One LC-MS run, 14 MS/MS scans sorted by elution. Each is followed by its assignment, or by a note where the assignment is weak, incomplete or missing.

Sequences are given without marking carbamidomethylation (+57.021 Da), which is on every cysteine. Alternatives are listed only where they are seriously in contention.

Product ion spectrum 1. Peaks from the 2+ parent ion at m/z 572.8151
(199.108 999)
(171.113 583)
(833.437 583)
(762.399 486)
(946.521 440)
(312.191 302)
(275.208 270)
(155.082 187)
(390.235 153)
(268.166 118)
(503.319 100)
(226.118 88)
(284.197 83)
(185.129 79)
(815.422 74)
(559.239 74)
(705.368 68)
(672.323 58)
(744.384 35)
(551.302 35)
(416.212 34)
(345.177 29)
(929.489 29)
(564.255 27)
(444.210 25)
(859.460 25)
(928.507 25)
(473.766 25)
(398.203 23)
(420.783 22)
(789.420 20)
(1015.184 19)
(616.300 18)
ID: unidentified
Neutral mass: 1143.616 Da

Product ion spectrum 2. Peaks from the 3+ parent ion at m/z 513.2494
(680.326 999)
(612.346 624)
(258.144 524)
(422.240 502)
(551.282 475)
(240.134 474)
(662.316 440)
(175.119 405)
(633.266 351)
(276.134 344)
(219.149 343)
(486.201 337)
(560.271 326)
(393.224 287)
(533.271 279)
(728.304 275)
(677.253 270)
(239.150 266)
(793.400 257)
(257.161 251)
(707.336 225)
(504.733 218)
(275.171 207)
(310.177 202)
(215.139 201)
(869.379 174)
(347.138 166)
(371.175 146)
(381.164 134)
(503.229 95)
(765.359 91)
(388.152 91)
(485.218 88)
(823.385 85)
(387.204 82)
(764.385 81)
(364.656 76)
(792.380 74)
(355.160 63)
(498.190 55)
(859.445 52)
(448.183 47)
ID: QKMDQNLEEFQK
Probability: 99%
Protein match: Apolipoprotein A-IV (APOA4, B5XCQ3)
Species: Salmo salar
Neutral mass: 1536.726 Da
Peak annotations:
- b2-18, 239.150
- b2-17, 240.134
- b2, 257.161
- y2-17, 258.144
- y2, 275.171
- internal FQ, 276.134
- b6-17(2+), 364.656
- b3-17, 371.175
- y3, 422.240
- b4-18, 485.218
- b4-17, 486.201
- b4, 503.229
- y4-18, 533.271
- y4, 551.282
- y5-18, 662.316
- y5, 680.326
- b6-17, 728.304

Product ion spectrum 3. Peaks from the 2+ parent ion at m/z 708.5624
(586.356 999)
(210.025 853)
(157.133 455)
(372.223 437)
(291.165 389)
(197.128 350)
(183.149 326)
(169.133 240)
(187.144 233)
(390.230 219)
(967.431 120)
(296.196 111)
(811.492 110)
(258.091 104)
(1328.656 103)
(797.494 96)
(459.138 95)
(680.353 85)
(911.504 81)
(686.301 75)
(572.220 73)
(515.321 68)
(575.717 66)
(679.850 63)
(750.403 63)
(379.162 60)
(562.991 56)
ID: not identified
Neutral mass: 1415.110 Da

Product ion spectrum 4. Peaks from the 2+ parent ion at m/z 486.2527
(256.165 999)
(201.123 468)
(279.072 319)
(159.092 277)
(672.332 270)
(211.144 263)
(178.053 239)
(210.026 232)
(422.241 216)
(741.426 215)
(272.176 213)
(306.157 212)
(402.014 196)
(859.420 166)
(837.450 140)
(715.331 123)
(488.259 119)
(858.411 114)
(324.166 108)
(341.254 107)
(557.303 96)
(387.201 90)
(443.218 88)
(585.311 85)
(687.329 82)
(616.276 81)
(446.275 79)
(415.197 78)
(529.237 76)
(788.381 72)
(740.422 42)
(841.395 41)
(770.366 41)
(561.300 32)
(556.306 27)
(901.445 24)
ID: IWSYFQK
Probability: 75%
Neutral mass: 970.491 Da
Peak annotations:
- imm(W), 159.092
- a2, 272.176
- b3, 387.201
- y3, 422.241
- y5, 672.332
- y6, 858.411

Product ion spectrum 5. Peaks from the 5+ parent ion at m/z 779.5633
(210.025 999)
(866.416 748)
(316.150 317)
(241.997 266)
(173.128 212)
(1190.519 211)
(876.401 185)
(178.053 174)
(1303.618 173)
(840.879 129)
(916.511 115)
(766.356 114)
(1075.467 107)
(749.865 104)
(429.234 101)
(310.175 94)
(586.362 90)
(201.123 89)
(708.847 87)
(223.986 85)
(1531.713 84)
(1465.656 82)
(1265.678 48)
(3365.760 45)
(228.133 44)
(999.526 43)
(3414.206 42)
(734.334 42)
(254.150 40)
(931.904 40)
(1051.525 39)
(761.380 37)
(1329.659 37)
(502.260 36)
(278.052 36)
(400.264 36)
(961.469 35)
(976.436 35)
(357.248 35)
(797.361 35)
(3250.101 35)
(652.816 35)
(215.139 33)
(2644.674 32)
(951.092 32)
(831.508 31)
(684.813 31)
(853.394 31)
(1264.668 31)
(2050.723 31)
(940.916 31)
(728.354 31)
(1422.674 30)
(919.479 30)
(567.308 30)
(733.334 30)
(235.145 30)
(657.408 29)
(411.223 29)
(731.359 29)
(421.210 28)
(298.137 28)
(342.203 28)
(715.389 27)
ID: not identified
Neutral mass: 3892.780 Da

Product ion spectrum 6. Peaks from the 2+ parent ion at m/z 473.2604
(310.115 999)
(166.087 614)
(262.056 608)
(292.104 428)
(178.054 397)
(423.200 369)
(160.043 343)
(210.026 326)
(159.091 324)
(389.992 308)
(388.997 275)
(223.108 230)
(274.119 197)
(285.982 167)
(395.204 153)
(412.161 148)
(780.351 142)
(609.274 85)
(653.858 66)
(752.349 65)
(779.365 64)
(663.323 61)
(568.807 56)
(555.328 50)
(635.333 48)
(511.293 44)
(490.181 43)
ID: no confident match
Neutral mass: 944.506 Da

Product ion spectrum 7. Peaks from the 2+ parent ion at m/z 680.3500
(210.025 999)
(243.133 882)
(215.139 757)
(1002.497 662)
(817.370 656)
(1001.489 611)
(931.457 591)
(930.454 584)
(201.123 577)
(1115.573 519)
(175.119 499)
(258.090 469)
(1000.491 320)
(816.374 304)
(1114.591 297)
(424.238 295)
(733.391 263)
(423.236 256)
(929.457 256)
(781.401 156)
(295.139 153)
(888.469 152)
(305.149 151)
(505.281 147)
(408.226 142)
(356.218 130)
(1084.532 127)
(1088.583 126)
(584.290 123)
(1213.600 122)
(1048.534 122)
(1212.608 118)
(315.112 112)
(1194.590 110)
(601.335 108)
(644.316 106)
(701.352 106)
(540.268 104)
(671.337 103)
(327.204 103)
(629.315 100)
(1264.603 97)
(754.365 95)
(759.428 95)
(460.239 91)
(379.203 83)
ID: not identified
Neutral mass: 1358.685 Da

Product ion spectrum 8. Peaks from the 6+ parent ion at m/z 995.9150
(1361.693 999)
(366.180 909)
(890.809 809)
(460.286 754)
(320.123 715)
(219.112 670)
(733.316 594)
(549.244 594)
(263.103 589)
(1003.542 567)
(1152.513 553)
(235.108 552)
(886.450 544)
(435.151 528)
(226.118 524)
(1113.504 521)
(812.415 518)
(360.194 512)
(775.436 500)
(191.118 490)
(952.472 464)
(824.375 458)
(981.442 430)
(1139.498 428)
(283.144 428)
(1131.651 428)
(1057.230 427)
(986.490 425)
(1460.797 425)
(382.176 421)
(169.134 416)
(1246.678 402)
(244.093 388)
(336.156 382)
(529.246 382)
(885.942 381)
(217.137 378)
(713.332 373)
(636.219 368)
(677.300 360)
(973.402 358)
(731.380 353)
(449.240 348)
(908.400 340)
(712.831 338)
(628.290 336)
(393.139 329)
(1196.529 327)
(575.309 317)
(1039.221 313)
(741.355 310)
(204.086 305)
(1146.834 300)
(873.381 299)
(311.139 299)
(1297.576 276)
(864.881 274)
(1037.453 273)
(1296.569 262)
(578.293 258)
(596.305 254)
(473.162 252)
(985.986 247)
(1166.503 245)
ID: unknown
Neutral mass: 5969.446 Da
Several fragments fit a peptide of similar m/z: AFFYVDDKDLTVDITAR, charge 2, m/z 995.00; its peaks: b2 219.112, b3 366.180, y4 460.286, b4 529.246, y7 775.436, y9 1003.542, y12 1361.693

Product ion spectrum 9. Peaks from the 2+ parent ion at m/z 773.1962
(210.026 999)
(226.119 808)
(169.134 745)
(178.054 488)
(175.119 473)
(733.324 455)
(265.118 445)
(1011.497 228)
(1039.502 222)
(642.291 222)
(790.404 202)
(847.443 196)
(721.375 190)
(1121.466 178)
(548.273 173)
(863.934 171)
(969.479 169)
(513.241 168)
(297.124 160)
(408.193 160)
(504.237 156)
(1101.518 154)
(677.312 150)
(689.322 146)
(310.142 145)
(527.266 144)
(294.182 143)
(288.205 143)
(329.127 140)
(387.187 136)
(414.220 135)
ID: no confident match
Neutral mass: 1544.378 Da

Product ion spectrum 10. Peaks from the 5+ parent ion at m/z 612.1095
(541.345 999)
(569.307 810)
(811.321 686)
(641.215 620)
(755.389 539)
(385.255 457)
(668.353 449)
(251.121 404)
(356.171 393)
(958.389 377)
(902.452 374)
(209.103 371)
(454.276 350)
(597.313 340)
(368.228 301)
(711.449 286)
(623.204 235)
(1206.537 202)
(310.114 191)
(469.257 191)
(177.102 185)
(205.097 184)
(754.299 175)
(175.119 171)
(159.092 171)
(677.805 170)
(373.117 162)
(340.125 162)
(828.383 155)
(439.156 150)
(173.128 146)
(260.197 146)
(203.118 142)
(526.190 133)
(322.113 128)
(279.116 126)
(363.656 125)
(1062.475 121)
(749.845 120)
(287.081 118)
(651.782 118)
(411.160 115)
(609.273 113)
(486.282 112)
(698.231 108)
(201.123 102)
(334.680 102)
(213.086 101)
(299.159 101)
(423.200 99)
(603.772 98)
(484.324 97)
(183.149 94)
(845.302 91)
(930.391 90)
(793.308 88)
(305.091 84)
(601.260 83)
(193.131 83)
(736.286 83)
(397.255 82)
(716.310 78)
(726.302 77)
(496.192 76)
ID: unassigned
Neutral mass: 3055.511 Da

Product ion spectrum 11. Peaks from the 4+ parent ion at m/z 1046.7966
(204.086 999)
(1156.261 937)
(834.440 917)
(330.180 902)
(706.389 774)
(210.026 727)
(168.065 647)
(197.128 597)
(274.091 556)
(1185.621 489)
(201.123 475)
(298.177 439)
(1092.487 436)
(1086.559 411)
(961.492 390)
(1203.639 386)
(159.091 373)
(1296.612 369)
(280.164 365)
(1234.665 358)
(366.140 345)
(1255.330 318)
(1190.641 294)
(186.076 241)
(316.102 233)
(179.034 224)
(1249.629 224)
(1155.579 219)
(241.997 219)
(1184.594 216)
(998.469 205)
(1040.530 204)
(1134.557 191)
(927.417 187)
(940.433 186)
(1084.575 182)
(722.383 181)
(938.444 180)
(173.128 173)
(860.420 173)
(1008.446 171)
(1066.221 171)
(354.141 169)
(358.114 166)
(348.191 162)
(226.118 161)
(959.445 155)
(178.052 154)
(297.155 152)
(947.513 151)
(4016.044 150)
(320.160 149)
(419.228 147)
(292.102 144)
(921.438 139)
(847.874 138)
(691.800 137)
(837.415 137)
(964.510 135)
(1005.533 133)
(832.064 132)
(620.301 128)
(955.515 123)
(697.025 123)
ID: no confident match
Neutral mass: 4183.157 Da

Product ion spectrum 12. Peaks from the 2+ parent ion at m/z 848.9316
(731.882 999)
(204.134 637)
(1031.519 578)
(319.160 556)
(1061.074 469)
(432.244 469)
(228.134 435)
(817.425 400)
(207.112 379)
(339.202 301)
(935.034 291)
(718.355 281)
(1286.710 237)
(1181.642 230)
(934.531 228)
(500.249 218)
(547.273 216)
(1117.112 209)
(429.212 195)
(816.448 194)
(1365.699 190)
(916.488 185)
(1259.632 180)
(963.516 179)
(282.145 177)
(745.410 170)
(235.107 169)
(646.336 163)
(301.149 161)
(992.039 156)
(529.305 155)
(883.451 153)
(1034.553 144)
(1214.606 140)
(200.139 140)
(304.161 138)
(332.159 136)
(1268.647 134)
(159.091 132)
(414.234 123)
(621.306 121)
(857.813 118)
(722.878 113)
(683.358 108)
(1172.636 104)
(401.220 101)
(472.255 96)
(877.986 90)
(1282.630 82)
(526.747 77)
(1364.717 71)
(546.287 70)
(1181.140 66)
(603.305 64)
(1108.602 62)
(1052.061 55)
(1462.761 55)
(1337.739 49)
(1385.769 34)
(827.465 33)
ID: AYPPLCLQNINHTR
Probability: 25%
Neutral mass: 1695.849 Da
Peak annotations:
- a2, 207.112
- b2, 235.107
- a3, 304.161
- b3, 332.159
- a4, 401.220
- b4, 429.212
- y11(2+), 683.358
- y12-18(2+), 722.878
- y12(2+), 731.882
- y10, 1268.647
- y11, 1365.699
- y12, 1462.761

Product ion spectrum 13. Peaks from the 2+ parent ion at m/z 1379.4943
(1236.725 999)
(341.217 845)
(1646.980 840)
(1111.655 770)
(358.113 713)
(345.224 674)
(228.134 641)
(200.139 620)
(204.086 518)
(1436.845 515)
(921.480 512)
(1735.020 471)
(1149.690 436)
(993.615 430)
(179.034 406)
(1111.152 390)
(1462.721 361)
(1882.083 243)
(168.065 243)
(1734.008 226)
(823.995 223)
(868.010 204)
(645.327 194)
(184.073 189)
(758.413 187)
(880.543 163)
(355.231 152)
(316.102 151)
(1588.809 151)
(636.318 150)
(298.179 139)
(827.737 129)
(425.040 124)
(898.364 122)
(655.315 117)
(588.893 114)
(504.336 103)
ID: not identified
Neutral mass: 2756.974 Da

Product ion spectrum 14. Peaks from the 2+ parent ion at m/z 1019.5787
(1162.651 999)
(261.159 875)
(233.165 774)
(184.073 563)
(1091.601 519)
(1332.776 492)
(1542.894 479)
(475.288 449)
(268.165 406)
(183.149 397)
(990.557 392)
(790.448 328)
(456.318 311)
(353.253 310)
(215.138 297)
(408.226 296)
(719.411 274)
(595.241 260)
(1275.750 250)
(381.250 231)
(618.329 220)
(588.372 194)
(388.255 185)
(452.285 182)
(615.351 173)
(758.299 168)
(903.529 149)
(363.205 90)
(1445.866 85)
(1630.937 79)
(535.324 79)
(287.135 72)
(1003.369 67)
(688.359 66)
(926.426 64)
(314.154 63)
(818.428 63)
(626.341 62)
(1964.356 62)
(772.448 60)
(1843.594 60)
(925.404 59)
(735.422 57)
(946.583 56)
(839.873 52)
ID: unknown
Neutral mass: 2037.143 Da

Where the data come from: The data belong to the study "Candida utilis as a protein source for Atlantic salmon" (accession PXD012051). The sample analysed here came from Salmo salar. The sample: material: blood plasma. Proteolytic enzyme: trypsin. Instrument = Q Exactive.